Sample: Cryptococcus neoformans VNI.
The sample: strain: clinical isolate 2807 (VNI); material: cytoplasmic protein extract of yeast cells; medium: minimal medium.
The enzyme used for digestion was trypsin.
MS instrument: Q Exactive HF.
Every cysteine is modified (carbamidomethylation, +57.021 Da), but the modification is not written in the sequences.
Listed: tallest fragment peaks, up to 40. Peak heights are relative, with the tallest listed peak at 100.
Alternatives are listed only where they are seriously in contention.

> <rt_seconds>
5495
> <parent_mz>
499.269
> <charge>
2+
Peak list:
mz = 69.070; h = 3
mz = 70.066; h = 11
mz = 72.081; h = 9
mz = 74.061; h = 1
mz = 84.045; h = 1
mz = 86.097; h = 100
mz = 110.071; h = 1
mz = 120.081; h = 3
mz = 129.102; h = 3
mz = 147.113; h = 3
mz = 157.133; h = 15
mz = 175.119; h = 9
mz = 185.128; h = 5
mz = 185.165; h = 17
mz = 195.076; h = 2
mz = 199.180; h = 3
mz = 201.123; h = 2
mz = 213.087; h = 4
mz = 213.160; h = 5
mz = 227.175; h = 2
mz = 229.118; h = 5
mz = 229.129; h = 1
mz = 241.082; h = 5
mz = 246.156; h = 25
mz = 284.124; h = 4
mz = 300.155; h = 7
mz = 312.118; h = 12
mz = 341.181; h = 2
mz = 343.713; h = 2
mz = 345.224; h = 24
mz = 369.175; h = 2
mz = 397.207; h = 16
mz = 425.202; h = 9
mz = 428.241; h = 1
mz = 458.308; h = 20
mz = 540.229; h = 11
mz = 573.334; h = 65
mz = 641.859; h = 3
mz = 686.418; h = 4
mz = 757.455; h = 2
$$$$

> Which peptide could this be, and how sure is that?
* [Gln->pyro-Glu]-QEAIDLVAR | secure

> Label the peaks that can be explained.
72.08 = imm V, 84.05 = a1, 86.10 = imm L/I, 157.13 = internal AI-CO, 175.12 = y1, 185.13 = internal AI, 185.17 = internal LV-CO, 201.12 = internal ID-CO, 213.09 = a2, 213.16 = internal LV, 229.12 = internal ID, 229.13 = y2-NH3, 241.08 = b2, 246.16 = y2, 284.12 = a3, 300.16 = internal AID, 312.12 = b3, 343.71 = y6²⁺, 345.22 = y3, 397.21 = a4, 425.20 = b4, 458.31 = y4, 540.23 = b5, 573.33 = y5, 686.42 = y6, 757.46 = y7

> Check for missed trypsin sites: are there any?
There are none.

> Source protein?
proteasome endopeptidase complex (CNAG_02725, J9VN10), residues 193 to 201.

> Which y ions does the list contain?
y1, y2, y3, y4, y5, y6 and y7.